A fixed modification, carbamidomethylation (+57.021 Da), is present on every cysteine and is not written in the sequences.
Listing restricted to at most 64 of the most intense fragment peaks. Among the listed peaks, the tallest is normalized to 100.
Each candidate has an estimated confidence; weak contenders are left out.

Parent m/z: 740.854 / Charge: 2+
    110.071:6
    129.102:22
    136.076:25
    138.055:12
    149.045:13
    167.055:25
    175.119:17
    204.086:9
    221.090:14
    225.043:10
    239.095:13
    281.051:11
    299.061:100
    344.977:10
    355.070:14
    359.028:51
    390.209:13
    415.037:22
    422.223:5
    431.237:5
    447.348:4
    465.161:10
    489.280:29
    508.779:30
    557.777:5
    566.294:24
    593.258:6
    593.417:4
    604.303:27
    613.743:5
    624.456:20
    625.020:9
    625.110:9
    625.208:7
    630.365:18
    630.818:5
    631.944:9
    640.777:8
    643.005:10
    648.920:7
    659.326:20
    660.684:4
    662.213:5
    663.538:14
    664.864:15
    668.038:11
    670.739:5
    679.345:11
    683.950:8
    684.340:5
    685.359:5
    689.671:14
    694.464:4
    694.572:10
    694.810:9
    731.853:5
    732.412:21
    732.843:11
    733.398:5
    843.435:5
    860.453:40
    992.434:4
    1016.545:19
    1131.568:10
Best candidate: YGEN[+0.9840]GVQKDVSQR
ID confidence: 99%
PTMs: deamidation on N4; Molecular formula: C61H97N19O24; Matched intensity: 36%; Residues the ladder does not order: G5-V6, S11-Q12
Assignments: y7 860.453; y9²⁺ 508.779; y4 489.280; y5 604.303; immonium Y 136.076; y10²⁺ 566.294; y6 732.412; y12²⁺ 659.326; y9 1016.545; y1 175.119; b2 221.090; y3 390.209; y10 1131.568; b4 465.161; y7-NH3 843.435; y10-NH3²⁺ 557.777; y7-NH3²⁺ 422.223; prec-H2O²⁺ 731.853; y11²⁺ 630.818; b9 992.434

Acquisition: This sample is of Homo sapiens origin. Conditions of this sample: material: ejaculated spermatozoa. The fragments were produced by HCD.